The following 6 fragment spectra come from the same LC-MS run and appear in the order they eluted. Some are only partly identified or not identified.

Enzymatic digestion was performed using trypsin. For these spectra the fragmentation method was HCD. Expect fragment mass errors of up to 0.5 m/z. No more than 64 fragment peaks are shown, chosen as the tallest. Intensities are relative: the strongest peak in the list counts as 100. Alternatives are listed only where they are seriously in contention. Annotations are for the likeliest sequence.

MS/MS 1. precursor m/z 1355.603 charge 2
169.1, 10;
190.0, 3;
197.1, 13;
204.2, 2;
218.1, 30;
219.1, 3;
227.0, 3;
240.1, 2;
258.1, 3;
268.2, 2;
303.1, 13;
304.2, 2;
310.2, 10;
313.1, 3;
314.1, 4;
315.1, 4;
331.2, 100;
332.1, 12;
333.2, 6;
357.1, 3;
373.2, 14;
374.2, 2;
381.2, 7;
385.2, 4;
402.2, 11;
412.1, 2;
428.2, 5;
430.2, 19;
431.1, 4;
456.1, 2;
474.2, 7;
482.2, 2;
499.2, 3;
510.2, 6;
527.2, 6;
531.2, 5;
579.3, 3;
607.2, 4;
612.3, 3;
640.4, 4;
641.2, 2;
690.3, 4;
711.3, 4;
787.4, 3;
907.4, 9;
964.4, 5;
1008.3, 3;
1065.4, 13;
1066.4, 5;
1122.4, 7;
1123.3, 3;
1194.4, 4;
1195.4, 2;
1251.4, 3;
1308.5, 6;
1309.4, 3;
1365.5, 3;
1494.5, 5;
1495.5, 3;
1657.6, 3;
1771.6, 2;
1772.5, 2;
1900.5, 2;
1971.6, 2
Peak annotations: b3 at 331.2; b2 at 218.1; b4 at 430.2; y3 at 373.2; a3 at 303.1; y10 at 1065.4; a4 at 402.2; y8 at 907.4; y4 at 474.2; b5 at 527.2; y12 at 1308.5; b5-NH3 at 510.2; y10 iso1 at 1066.4; y13 at 1494.5; a7 at 711.3; y11 at 1194.4; b3-NH3 at 314.1; y6 at 690.3; b4 iso1 at 431.1; y12 iso1 at 1309.4; a2 at 190.0; y13 iso1 at 1495.5; y9 at 1008.3; y2-H2O at 258.1; a5 at 499.2; y14 at 1657.6; b3-H2O at 313.1; y15 iso1 at 1772.5; y3 iso1 at 374.2; y15 at 1771.6; b4-H2O at 412.1; y4-H2O at 456.1; y11 iso1 at 1195.4
Assignment: C[Carbamidomethyl]GLVPVLAENYE[Carbamidomethyl]NEGTGC[Carbamidomethyl]TDTPEK - 0.35 / C[Carbamidomethyl]GLVPVLAENYENE[Carbamidomethyl]GTGC[Carbamidomethyl]TDTPEK - 0.25 / C[Carbamidomethyl]GLVPVLAENYENEGTGC[Carbamidomethyl]TD[Carbamidomethyl]TPEK - 0.10 / something unlisted - 0.30

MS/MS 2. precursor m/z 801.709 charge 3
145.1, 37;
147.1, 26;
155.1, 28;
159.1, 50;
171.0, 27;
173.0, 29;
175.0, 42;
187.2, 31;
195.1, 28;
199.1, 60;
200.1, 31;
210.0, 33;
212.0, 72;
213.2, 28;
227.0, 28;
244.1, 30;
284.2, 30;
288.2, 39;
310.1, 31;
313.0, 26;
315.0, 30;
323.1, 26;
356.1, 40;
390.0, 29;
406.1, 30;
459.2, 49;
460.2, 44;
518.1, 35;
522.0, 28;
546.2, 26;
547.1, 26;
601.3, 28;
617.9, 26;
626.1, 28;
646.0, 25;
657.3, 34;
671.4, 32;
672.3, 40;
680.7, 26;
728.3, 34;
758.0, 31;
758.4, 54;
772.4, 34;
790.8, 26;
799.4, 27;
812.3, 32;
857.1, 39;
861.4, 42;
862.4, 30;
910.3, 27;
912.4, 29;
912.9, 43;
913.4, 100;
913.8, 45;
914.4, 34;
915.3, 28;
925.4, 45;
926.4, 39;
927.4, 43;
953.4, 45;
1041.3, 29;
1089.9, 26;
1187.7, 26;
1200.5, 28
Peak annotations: b2 at 159.1; b9 at 953.4; y5 at 657.3; y6 at 728.3; y2 at 310.1; b4²⁺ at 173.0; y1 at 147.1; y9²⁺ at 546.2
Assignment: GTSVDDH[Carbamidomethyl]ALASSNTDFAFSLYK - 0.20 / GTSVDD[Carbamidomethyl]HALASSNTDFAFSLYK - 0.05 / [Carbamidomethyl]-GTSVDDHALASSNTDFAFSLYK - 0.05 / GTSVD[Carbamidomethyl]DHALASSNTDFAFSLYK - 0.05 / something unlisted - 0.65

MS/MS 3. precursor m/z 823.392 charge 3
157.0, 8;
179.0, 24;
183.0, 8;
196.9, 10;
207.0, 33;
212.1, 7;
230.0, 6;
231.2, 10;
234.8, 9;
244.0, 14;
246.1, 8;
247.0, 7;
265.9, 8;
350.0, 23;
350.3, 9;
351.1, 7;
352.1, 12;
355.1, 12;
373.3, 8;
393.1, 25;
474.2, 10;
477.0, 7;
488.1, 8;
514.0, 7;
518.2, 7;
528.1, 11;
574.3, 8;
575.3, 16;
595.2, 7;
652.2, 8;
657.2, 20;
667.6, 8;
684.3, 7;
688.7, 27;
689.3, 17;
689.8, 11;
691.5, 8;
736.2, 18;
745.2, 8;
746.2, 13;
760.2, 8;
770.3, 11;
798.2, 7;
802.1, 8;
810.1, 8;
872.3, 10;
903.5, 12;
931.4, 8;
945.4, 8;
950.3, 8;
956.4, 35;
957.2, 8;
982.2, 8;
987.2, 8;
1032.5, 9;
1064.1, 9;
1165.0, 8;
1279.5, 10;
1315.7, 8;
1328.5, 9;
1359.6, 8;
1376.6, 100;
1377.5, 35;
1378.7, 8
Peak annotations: y12 at 1376.6; y12 iso1 at 1377.5; b1 at 207.0; y12²⁺ at 688.7; b3 at 393.1; a1 at 179.0; b6 at 736.2; y5 at 575.3; y6²⁺ at 352.1; y8 at 903.5; y9 at 1032.5; y12-NH3 at 1359.6; y16²⁺ at 931.4; y2 at 246.1; y17²⁺ at 982.2; b4-H2O at 488.1; y1-H2O at 157.0; b10²⁺ at 595.2
Assignment: [Carbamyl]-YADLTEDQLPSC[Carbamidomethyl]ESLKDTIAR - 0.85 / something unlisted - 0.15
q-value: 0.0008

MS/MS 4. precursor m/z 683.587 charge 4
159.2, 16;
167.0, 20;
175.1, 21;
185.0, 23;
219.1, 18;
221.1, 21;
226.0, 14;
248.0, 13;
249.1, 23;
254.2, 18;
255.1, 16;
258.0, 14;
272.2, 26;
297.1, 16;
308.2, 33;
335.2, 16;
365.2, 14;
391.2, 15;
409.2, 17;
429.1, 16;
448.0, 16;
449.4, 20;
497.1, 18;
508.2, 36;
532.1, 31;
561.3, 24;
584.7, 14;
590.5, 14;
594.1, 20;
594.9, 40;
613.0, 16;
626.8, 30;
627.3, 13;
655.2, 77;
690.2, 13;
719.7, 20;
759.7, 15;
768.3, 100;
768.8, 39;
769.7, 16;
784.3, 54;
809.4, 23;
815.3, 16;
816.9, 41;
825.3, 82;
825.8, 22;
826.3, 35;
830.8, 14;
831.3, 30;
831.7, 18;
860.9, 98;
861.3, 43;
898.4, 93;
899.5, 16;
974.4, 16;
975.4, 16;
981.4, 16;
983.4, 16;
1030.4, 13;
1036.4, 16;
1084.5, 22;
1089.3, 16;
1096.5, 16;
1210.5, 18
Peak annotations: y12²⁺ at 768.3; y14²⁺ at 860.9; b7 at 898.4; y13²⁺ at 825.3; b5 at 655.2; b6 at 784.3; b4 at 508.2; b2 at 308.2; y9²⁺ at 626.8; y4 at 561.3; y1 at 175.1; y11²⁺ at 719.7; a1 at 167.0; b3 at 409.2; b7 iso1 at 899.5; a8 at 983.4; y16²⁺ at 974.4; y3 at 448.0; y7 at 981.4; y8 at 1096.5; y2 at 335.2; b3-H2O at 391.2; y5 at 690.2
Assignment: [Carbamidomethyl]-HLTVFENLANPADRDQYELLC[Carbamidomethyl]R - 0.50 / H[Carbamidomethyl]LTVFENLANPADRDQYELLC[Carbamidomethyl]R - 0.20 / something unlisted - 0.30

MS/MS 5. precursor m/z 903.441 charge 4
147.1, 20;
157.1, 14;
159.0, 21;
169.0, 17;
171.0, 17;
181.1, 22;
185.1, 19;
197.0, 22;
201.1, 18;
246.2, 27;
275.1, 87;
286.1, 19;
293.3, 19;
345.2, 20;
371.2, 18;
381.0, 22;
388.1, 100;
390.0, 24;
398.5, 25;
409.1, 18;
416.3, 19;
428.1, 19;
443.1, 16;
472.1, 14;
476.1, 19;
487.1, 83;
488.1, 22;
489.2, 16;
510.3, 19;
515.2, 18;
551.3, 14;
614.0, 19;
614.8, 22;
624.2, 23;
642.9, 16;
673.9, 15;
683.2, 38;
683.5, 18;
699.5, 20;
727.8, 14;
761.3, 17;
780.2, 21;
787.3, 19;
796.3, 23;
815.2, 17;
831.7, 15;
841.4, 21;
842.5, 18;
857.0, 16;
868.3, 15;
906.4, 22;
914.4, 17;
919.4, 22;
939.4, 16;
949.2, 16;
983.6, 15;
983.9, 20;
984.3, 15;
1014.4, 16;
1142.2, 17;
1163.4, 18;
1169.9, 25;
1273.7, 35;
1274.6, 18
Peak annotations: b3 at 388.1; b2 at 275.1; b4 at 487.1; b6 at 683.2; y12 at 1273.7; y2 at 246.2; b21²⁺ or y22²⁺ at 1169.9; b7 at 796.3; y9 at 919.4; b4 iso1 at 488.1; y19²⁺ at 983.9; y1 at 147.1; y7 at 699.5; y3 at 345.2; y4 at 416.3; y5 at 515.2; y12 iso1 at 1274.6; y26³⁺ at 939.4
Assignment: [Carbamidomethyl]-C[Carbamidomethyl]GLVPVLAENYENEGTGC[Carbamidomethyl]TDTPEKGYLAVAVVK - 0.40 / something unlisted - 0.60

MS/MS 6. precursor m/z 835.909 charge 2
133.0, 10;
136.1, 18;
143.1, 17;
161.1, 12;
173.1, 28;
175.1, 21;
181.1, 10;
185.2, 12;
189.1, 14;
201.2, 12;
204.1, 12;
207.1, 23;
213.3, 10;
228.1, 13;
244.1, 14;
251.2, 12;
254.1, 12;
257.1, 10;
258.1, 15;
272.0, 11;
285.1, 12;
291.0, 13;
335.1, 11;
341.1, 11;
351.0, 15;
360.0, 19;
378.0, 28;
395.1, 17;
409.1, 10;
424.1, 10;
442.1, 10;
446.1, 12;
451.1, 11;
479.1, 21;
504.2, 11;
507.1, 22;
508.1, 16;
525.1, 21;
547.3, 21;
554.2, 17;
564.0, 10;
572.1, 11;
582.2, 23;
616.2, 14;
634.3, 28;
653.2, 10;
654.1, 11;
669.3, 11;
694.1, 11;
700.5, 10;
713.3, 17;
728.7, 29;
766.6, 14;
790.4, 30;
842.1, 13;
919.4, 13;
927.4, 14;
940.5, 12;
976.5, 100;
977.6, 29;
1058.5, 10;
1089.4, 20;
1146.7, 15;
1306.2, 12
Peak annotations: y10 at 976.5; y8 at 790.4; y10 iso1 at 977.6; b3 at 378.0; y6 at 634.3; b5 at 582.2; b4-H2O at 507.1; b4 at 525.1; y5 at 547.3; y11 at 1089.4; b3-H2O at 360.0; a5 at 554.2; y12 at 1146.7; b2 at 291.0; y2-H2O at 228.1; y9 at 919.4; y4 at 446.1; y3-H2O at 341.1; b5-H2O at 564.0
Assignment: C[Pyro-carbamidomethyl]FSFGIGEGVSTSLVK - 0.70 / something unlisted - 0.30